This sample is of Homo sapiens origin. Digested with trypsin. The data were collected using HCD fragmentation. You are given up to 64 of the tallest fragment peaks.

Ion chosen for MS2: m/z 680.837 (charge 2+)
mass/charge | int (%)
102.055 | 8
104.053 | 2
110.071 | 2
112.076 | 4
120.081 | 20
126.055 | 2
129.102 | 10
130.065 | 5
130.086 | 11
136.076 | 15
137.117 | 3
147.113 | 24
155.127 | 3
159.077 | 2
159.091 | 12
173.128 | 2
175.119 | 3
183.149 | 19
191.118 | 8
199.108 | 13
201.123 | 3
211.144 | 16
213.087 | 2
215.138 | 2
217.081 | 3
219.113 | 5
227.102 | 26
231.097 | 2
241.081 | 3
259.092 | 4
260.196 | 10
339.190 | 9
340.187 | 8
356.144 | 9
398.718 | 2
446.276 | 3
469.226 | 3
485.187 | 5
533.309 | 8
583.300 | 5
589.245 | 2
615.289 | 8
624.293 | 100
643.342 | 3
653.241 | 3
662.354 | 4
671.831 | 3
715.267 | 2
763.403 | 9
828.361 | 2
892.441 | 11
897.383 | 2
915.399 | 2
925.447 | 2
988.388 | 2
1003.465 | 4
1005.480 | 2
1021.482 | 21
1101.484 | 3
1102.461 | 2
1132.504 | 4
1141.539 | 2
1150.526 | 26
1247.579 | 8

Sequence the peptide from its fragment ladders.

In neutral form, the 2+ precursor at m/z 680.837 has a mass of 1359.659 Da.

y ladder from the C-terminus, baseline water + proton = 19.018:
y1 147.113: +128.095 = K
y2 260.196: +113.083 = L/I
y3 446.276: +186.080 = W
y4 533.309: +87.033 = S
y5 662.354: +129.045 = E
y6 763.403: +101.049 = T
y7 892.441: +129.038 = E
y8 1021.482: +129.041 = E
y9 1150.526: +129.044 = E
y10 1247.579: +97.053 = P
MH+ - last y ion: 113.09 = L/I

Beginning at a proton (1.007), read the b ions from the N-terminus:
b2 211.144: +210.137 = a gap that could be L/I + P
b3 340.187: +129.043 = E
b4 469.226: +129.039 = E
b 828.361: +359.135 = unidentified residues
b 915.399: +87.038 = S
Interval from the last b ion to the full peptide (MH+ less H2O): 427.26 = unidentified residues

The peptide comes out as LPEEETESWIK, calculated mass 1359.656 Da. The ladders do not distinguish L from I.

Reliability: 99%
Assignments:
y1	147.11
y2	260.20
y3	446.28
y4	533.31
y5	662.35
y6	763.40
y7	892.44
y8	1021.48
y9	1150.53
y10	1247.58
y10^2	624.29
b2	211.14
b3	340.19
b4	469.23
b7	828.36
b8	915.40
y1-18	129.10
y1-17	130.09
y8-18	1003.47
y10-18^2	615.29
b8-18	897.38
a2	183.15
prec-18^2	671.83
int. PE-28	199.11
int. ET-18	213.09
int. ES	217.08
int. PE	227.10
int. ET	231.10
int. EE-18	241.08
int. EE	259.09
int. PEE	356.14
int. PEEE	485.19
E immonium	102.06
W immonium	159.09